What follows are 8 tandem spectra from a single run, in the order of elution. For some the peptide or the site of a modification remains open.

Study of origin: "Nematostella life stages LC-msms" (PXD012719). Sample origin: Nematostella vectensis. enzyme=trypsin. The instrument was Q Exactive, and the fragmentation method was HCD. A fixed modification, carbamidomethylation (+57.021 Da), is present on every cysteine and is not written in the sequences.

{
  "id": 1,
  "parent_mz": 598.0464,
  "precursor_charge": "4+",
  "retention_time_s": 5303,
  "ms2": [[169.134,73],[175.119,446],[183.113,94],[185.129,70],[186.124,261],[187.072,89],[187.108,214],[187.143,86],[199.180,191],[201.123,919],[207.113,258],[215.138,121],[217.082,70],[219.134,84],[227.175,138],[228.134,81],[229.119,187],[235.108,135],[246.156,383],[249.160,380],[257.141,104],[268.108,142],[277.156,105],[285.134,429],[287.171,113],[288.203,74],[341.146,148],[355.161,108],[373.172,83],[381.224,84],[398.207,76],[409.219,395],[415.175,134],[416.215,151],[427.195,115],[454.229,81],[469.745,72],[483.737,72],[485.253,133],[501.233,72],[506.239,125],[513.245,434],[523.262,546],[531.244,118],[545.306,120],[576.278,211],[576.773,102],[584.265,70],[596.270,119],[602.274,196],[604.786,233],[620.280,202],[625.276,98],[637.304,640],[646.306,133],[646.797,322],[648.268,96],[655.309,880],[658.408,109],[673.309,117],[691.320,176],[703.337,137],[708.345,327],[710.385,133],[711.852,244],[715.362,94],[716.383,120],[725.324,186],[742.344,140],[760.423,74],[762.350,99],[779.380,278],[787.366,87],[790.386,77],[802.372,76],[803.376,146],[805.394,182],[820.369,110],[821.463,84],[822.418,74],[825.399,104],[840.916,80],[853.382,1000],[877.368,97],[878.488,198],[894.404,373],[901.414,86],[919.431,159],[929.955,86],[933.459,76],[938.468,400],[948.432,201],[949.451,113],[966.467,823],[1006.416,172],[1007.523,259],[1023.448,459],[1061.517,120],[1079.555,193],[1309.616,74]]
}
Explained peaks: y1 +R (175.119) | y2 +A (246.156) | y3 +Y (409.219) | y4 +N (523.262) | y5 +N (637.304) | y6 +A (708.345) | y7 +A (779.380) | y8 +D (894.404) | y9 +E (1023.448) | y10^2 +K (576.278) | y11^2 +G (604.786) | y12 +T (1309.616) | y12^2 (655.309) | y13^2 +I (711.852) | y17^2 (938.468) | b2 +DL (229.119) | b4 +FH (513.245) | b6 +PD (725.324) | b7 +Q (853.382) | b7^2 (427.195) | b8 +L (966.467) | b8^2 (483.737) | b9 +I (1079.555) | b14^2 (805.394) | b15^2 +A (840.916) | b17^2 +AN (933.459) | y4-NH3 (506.239) | y5-NH3 (620.280) | y6-NH3 (691.320) | y7-NH3 (762.350) | y9-NH3 (1006.416) | y11-NH3^2 (596.270) | y12-H2O^2 (646.306) | y12-NH3^2 (646.797) | y13-NH3^2 (703.337) | y17-NH3^2 (929.955) | a2 (201.123) | a4 (485.253) | GK internal (186.124) | DA internal (187.072) | IT-CO internal (187.143) | LI-CO internal (199.180) | YA-CO internal (207.113) | IT internal (215.138) | LI internal (227.175) | YA internal (235.108) | FH-CO internal (257.141) | FH internal (285.134) | TGK internal (287.171) | PDQ internal (341.146) | KED-H2O internal (355.161) | KED internal (373.172) | TGKE internal (416.215) | PDQL internal (454.229)
Match: DLFHPDQLITGKEDAANNYAR via the M+1 peak [0.99]
Protein: Tubulin alpha chain (NEMVEDRAFT_v1g234521, A7RUX0) | Protein positions: 50-70 | Measured neutral mass: 2388.156 Da (M+1 peak) | Stretches of unproven order: D1-L2, F3-H4, P5-D6

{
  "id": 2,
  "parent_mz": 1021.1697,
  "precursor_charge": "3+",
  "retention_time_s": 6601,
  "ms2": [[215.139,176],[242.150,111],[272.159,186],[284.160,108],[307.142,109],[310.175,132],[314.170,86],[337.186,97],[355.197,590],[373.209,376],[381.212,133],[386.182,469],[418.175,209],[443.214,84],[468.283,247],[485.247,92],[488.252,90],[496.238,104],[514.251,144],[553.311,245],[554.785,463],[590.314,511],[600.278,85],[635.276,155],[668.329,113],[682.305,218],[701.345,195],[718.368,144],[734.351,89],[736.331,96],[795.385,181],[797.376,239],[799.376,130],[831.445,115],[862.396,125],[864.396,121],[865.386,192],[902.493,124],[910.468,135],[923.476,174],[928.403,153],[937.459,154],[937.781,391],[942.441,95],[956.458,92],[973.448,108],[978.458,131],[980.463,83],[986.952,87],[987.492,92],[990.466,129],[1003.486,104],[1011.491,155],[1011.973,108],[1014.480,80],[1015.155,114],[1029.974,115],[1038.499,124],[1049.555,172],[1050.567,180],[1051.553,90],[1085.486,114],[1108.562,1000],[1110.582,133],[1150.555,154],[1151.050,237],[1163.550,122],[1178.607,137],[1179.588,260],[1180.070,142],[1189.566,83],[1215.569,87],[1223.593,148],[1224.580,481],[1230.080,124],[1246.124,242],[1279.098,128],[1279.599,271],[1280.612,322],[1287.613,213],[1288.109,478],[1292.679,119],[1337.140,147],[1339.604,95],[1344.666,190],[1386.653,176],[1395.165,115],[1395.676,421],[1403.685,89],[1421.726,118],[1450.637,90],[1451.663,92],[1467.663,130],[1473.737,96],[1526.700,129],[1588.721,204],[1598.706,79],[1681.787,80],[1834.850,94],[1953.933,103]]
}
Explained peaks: y4 (553.311) | y5 +D (668.329) | y6 +E (797.376) | y7 +I (910.468) | y8 +T (1011.491) | y9 +P (1108.562) | y9^2 (554.785) | y10 +D (1223.593) | y11 +Y (1386.653) | y13 +SD (1588.721) | y15 +FV (1834.850) | y17^2 +SH (1029.974) | y19^2 +IQ (1150.555) | y21^2 +QF (1288.109) | y22^2 +I (1344.666) | y23^2 +T (1395.165) | b3 +SAL (272.159) | b4 +T (373.209) | y16-H2O (1953.933) | y18-NH3^2 (1085.486) | y20-NH3^2 (1215.569) | y21-H2O^2 (1279.098) | y21-NH3^2 (1279.599) | b4-H2O (355.197) | b5-H2O (468.283) | precursor-NH3^3 (1015.155) | y19^2 M+1 (1151.050) | y23^2 M+1 (1395.676)
Match: SALTIQFIQSHFVSDYDPTIEDSYRK via the M+1 peak [0.98]
Protein: Small monomeric GTPase (NEMVEDRAFT_v1g187679, A7SAS1) | Protein positions: 25-50 | Measured neutral mass: 3060.487 Da (M+1 peak) | Stretches of unproven order: S1-L3, Q6-F7, I8-Q9, S10-H11, F12-V13, S14-D15, S23-K26

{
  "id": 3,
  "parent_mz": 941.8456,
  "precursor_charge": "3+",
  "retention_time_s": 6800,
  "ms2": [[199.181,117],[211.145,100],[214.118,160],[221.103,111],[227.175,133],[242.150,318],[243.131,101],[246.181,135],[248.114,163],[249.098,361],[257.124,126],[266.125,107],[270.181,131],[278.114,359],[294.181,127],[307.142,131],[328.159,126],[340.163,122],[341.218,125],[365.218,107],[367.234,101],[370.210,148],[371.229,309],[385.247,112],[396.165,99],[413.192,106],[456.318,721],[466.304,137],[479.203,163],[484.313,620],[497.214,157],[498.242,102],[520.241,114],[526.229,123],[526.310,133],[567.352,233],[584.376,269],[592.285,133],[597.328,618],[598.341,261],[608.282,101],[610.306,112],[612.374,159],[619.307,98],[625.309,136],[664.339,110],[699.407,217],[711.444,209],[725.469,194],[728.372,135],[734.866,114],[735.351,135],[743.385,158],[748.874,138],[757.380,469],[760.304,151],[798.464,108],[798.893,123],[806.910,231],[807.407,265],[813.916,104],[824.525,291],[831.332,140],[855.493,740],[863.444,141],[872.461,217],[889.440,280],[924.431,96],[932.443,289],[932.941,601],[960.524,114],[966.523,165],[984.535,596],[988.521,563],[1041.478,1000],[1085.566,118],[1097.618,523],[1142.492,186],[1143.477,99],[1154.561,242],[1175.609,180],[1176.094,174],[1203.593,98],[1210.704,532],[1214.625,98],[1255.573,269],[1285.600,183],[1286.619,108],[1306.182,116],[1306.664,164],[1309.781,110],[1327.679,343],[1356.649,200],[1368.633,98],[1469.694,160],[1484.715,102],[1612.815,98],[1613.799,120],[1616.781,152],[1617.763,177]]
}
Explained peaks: y2 +VK (246.181) | y4 +PI (456.318) | y5 +Q (584.376) | y6 +D (699.407) | y7 +V (798.464) | y8 +G (855.493) | y9 +E (984.535) | y10 +I (1097.618) | y11 +L (1210.704) | y12 +V (1309.781) | b2 +YN (278.114) | b4 +IE (520.241) | b5 +V (619.307) | b8 +NRV (988.521) | b9 +P (1085.566) | b12 +AGN (1327.679) | b12^2 (664.339) | b13^2 +W (757.380) | b14 +V (1612.815) | b14^2 (806.910) | y5-NH3 (567.352) | y9-H2O (966.523) | b13-NH3^2 (748.874) | a8 (960.524) | PAGN internal (340.163) | PAGNWV internal (625.309) | b14^2 M+1 (807.407)
Match: YNIEVNRVPAGNWVLIEGVDQPIVK via the M+1 peak [0.99]
Protein: 116 kDa U5 small nuclear ribonucleoprotein component (NEMVEDRAFT_v1g189775, A7SGZ8) | Protein positions: 540-564 | Measured neutral mass: 2822.515 Da (M+1 peak) | Stretches of unproven order: Y1-N2, I3-E4, N6-V8, A10-N12, P22-I23, V24-K25

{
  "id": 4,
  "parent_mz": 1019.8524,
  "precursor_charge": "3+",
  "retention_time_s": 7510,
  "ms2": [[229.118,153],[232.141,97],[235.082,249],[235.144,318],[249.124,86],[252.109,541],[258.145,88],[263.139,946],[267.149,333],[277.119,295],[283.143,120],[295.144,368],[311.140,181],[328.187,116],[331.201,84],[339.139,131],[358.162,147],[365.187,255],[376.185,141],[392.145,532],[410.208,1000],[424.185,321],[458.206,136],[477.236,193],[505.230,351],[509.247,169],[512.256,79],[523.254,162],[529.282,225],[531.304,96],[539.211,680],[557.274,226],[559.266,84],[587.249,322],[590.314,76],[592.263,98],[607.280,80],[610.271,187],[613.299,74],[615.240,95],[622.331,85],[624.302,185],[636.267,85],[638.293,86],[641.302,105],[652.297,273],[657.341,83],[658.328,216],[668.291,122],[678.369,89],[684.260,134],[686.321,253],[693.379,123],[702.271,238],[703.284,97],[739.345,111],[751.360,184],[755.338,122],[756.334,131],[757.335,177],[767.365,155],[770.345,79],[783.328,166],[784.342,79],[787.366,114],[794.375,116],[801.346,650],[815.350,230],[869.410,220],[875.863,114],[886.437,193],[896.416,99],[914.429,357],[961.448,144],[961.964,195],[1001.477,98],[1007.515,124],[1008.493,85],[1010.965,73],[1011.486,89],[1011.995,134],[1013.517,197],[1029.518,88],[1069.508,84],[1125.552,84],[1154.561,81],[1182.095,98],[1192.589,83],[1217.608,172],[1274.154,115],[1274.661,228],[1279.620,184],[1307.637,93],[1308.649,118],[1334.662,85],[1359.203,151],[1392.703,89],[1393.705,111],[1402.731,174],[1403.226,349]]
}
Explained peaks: y17^2 (1011.486) | y19^2 +LD (1125.552) | y20^2 +L (1182.095) | y21^2 +A (1217.608) | y22^2 +L (1274.154) | y24^2 +GI (1359.203) | y25^2 +S (1402.731) | b2 +NH (252.109) | b3 +S (339.139) | b5 +GI (509.247) | b6 +L (622.331) | b7 +A (693.379) | y2-H2O (258.145) | y25-H2O^2 (1393.705) | b2-NH3 (235.082) | precursor-NH3^3 (1013.517) | y17^2 M+1 (1011.995) | y22^2 M+1 (1274.661) | y25^2 M+1 (1403.226)
Match: NHSGILALLDEECLRPGEVSDLTFLEK via the M+2 peak [0.90]
Protein: Uncharacterized protein (NEMVEDRAFT_v1g177548, A7RGF6) | Protein positions: 459-485 | Measured neutral mass: 3056.535 Da (M+2 peak) | Stretches of unproven order: N1-H2, G4-I5, L9-D10, E11-K27

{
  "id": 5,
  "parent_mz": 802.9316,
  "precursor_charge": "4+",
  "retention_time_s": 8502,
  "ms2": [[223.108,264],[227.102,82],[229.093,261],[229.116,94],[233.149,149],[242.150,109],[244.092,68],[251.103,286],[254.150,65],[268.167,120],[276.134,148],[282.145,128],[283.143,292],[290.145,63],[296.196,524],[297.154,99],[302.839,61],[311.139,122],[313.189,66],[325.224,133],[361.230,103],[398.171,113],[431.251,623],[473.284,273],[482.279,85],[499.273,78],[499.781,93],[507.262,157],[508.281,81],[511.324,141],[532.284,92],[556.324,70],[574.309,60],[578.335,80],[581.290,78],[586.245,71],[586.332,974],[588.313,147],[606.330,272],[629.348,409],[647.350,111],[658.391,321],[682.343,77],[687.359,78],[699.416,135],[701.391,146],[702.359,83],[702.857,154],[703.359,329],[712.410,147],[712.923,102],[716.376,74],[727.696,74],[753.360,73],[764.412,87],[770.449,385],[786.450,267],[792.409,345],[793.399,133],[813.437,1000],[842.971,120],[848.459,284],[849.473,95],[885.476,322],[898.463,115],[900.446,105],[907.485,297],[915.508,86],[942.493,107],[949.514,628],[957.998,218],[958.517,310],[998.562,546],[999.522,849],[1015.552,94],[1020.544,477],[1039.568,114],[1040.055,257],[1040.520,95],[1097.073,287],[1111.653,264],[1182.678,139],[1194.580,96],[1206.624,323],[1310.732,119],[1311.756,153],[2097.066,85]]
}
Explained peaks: y2 +DR (290.145) | y5 +PAK (586.332) | y6 +I (699.416) | y7 +A (770.449) | y8 +D (885.476) | y9 +L (998.562) | y9^2 (499.781) | y10 +I (1111.653) | y10^2 (556.324) | y11 +A (1182.678) | y12 +Q (1310.732) | y13^2 +I (712.410) | y15^2 +NF (842.971) | y16^2 +E (907.485) | b3 +KPV (325.224) | b5 +SV (511.324) | b6 +F (658.391) | b7 +Q (786.450) | b9 +QT (1015.552) | b9^2 (508.281) | y12-NH3^2 (647.350) | y17-NH3^2 (949.514) | b9-H2O^2 (499.273) | b13-NH3^2 (753.360) | IQA internal (313.189)
Match: KPVSVFQQTNYTENFIQAILDAIPAKDR via the M+2 peak [0.90]; alternatively KPVSVFQQTN(deam)YTENFIQAILDAIPAKDR via the M+1 peak [0.05]
A deamidated peptide is hard to tell from a heavier isotope of the unmodified one.
Protein: phosphoglucomutase (alpha-D-glucose-1,6-bisphosphate-dependent) (NEMVEDRAFT_v1g235307, A7SDH5) | Protein positions: 24-51 | Measured neutral mass: 3207.697 Da (M+2 peak) | Stretches of unproven order: K1-V3, S4-V5, Q8-T9, N10-T12, N14-F15, P24-K26, D27-R28

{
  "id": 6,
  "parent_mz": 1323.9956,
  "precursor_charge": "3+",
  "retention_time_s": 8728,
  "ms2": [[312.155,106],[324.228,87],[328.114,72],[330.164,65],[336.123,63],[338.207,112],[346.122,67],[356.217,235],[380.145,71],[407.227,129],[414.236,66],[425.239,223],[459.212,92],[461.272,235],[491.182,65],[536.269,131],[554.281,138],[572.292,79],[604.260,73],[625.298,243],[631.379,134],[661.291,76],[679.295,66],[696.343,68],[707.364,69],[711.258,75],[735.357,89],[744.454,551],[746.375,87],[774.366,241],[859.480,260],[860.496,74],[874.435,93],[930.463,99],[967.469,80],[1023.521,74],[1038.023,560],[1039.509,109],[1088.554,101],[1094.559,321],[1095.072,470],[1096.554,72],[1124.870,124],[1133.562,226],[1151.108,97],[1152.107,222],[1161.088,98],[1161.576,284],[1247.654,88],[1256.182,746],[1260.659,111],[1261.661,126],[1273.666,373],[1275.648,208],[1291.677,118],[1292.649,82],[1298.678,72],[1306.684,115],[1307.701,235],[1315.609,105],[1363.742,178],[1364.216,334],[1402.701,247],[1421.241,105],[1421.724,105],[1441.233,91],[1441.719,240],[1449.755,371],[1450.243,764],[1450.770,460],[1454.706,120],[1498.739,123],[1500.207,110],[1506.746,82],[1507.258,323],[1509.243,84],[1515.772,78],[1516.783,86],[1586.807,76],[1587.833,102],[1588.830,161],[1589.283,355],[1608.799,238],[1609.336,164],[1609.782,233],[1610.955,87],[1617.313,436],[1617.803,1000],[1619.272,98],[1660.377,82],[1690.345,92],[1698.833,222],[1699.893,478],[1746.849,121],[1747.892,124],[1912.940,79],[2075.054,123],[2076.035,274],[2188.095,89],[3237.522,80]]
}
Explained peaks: y4 (461.272) | y6 +GI (631.379) | y7 +L (744.454) | y8 +D (859.480) | y10 +ND (1088.554) | y12 +GK (1273.666) | y13 +E (1402.701) | y14 +L (1515.772) | y15 +A (1586.807) | y16 +C (1746.849) | y17^2 +L (930.463) | y20 +GSA (2075.054) | y20^2 (1038.023) | y21 +I (2188.095) | y21^2 (1094.559) | y22^2 +I (1151.108) | y24^2 +PI (1256.182) | y25^2 +T (1306.684) | y26^2 +N (1363.742) | y27^2 +D (1421.241) | y28^2 +G (1449.755) | y29^2 +D (1507.258) | y31^2 +GY (1617.313) | y32^2 +Y (1698.833) | b3 +ELL (356.217) | b5 +SE (572.292) | b6 +Y (735.357) | y10-NH3^2 (536.269) | y24-NH3^2 (1247.654) | y28-NH3^2 (1441.233) | y29-NH3^2 (1498.739) | y31-NH3^2 (1608.799) | y32-NH3^2 (1690.345) | b3-H2O (338.207) | b4-H2O (425.239) | b5-H2O (554.281) | b7-H2O (774.366) | a6 (707.364) | LSE-H2O internal (312.155) | PII internal (324.228) | LSE internal (330.164) | SEY internal (380.145) | y14 M+1 (1516.783) | y31^2 M+1 (1617.803)
Match: ELLSEYGYDGDNTPIIIGSALCALEGKNDDLGINSIK via the M+2 peak [0.98]
Protein: Elongation factor Tu (NEMVEDRAFT_v1g229673, A7S8T2) | Protein positions: 164-200 | Measured neutral mass: 3968.965 Da (M+2 peak) | Stretches of unproven order: E1-L3, S4-E5, G7-Y8, P14-I15, G18-A20, G26-K27, N28-D29, G32-I33, N34-K37

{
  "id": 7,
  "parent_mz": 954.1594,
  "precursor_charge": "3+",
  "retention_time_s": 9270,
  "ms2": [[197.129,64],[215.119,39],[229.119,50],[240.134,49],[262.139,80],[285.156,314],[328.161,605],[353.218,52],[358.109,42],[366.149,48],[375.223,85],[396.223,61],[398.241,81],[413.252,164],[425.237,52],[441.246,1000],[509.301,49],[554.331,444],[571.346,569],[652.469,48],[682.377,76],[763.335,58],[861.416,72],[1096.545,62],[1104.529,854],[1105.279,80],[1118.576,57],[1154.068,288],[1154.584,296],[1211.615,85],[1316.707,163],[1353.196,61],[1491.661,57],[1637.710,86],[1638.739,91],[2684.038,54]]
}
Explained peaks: y2 +DK (262.139) | y3 +L (375.223) | y5 +PV (571.346) | y11 (1316.707) | y18^2 (1104.529) | y19^2 +V (1154.068) | b3 +(carb)-IGN (328.161) | b4 +L (441.246) | b5 +L (554.331) | y6-NH3 (682.377) | a4 (413.252) | VP internal (197.129) | LD internal (229.119) | GNL internal (285.156) | GNLL internal (398.241) | PVLD internal (425.237)
Match: (carb)-IGNLLVPNDNYCKLEDFIQPVLDK [0.40]
Measured neutral mass: 2859.456 Da

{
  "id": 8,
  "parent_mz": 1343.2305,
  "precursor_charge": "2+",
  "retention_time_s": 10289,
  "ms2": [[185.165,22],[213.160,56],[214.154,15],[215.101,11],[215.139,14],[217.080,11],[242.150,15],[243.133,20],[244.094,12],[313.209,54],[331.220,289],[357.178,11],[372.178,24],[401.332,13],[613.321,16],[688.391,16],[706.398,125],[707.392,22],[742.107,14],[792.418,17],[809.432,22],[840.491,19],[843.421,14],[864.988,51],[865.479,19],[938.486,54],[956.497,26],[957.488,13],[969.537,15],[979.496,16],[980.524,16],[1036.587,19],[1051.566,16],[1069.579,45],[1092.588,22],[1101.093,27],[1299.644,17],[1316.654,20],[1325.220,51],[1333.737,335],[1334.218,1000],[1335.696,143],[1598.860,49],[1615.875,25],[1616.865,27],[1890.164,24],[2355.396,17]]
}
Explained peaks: y2 +RR (331.220) | y5 +FLD (706.398) | y8 +ASD (979.496) | y9 +L (1092.588) | y14 (1615.875) | y15^2 +L (864.988) | y19^2 (1101.093) | b2 +QI (242.150) | b5 +IEE (613.321) | b8 +LTE (956.497) | b9 +L (1069.579) | y2-H2O (313.209) | y5-H2O (688.391) | y14-NH3 (1598.860) | b8-H2O (938.486) | b9-H2O (1051.566) | a2 (214.154) | precursor-H2O^2 (1333.737) | precursor-NH3^2 (1334.218) | LT internal (215.139) | IE internal (243.133) | IEE internal (372.178) | y14 M+1 (1616.865)
Match: QIIEELTELPVVVELASDFLDRR via the M+1 peak [0.90]
Protein: glutamine--fructose-6-phosphate transaminase (isomerizing) (NEMVEDRAFT_v1g175439, A7SXV0) | Protein positions: 393-415 | Measured neutral mass: 2684.446 Da (M+1 peak) | Stretches of unproven order: Q1-I2, I3-E4, L6-E8, P10-E14, A16-D18, F19-D21